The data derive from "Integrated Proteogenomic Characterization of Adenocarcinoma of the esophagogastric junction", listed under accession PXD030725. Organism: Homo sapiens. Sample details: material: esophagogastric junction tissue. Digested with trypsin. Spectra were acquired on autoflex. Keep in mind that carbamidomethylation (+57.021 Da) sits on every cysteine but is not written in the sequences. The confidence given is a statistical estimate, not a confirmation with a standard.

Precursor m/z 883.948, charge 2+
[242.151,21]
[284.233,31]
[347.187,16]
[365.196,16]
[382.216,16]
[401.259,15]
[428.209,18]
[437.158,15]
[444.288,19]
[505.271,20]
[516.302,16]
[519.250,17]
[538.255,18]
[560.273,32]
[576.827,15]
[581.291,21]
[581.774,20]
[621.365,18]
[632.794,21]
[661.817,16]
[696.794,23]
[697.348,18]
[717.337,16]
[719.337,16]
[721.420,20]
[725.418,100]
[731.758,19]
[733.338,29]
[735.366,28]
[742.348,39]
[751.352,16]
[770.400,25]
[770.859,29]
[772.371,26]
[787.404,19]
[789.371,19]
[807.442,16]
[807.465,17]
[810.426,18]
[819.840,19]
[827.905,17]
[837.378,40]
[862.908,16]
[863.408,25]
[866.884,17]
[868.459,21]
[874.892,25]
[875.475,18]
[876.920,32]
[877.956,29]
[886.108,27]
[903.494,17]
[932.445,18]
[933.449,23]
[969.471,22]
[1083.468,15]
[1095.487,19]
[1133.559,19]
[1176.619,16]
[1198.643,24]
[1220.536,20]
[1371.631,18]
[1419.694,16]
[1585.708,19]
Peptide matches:
- ILGHLSSVYCVTFDR, fairly confident
Mods: only the fixed ones
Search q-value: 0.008
Taxon: Homo sapiens
Residues whose order the peaks leave open: H4-S6, S7-V8, Y9-V11, T12-R15
What each peak is: 538.255 [y4] | 621.365 [b6] | 733.338 [y12-H2O++] | 742.348 [y12++] | 770.859 [y13++] | 807.465 [b8]